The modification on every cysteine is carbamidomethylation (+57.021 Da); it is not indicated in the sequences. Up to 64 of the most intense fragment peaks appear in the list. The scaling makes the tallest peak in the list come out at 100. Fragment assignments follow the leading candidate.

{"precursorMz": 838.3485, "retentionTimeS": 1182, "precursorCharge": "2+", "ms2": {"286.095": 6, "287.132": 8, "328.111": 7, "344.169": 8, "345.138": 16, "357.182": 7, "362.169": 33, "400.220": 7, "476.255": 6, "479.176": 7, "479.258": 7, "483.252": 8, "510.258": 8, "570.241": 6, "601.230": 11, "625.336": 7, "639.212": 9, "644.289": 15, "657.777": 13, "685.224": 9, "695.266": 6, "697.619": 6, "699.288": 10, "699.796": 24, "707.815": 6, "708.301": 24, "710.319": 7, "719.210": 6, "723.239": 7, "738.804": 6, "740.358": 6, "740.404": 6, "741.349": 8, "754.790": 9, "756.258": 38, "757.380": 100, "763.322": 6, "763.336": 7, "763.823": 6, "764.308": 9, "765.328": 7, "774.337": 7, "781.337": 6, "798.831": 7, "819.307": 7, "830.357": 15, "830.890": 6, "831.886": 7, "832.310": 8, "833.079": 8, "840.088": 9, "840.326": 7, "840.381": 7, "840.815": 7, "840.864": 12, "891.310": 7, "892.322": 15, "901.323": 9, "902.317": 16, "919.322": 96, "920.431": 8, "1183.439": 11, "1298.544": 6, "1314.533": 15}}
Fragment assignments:
362.169  y3 +TQN
757.380  y7
920.431  y8 +Y
685.224  b5
756.258  b6 +A
919.322  b7 +Y
601.230  b10^2 +PGQ
1314.533  b11 +I
657.777  b11^2
708.301  b12^2 +T
345.138  y3-NH3
740.358  y7-NH3
765.328  y13-NH3^2
901.323  b7-H2O
1183.439  b10-H2O
699.288  b12-H2O^2
763.322  b13-H2O^2
763.823  b13-NH3^2
400.220  internal GQIT
Possible peptides:
1) EECEHAYPGQITQN: 90%
Modifications: only the fixed ones; Molecular formula: C69H102N20O27S; Theoretical neutral mass: 1674.6944 Da; Mass error: -7.1 ppm; Bond coverage: 6 of 13; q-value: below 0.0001; Protein's organism: Homo sapiens; Precursor neutral mass: 1674.682 Da; Cleavage: one end was not made by the enzyme

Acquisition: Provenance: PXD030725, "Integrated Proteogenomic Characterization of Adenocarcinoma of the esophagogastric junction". This sample is of Homo sapiens origin. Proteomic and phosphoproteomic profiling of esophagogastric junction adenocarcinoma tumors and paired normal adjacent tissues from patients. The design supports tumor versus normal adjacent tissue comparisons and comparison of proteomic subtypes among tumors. Recorded for this sample: material: esophagogastric junction tissue. Digestion enzyme: trypsin. The experiment used autoflex as its mass spectrometer.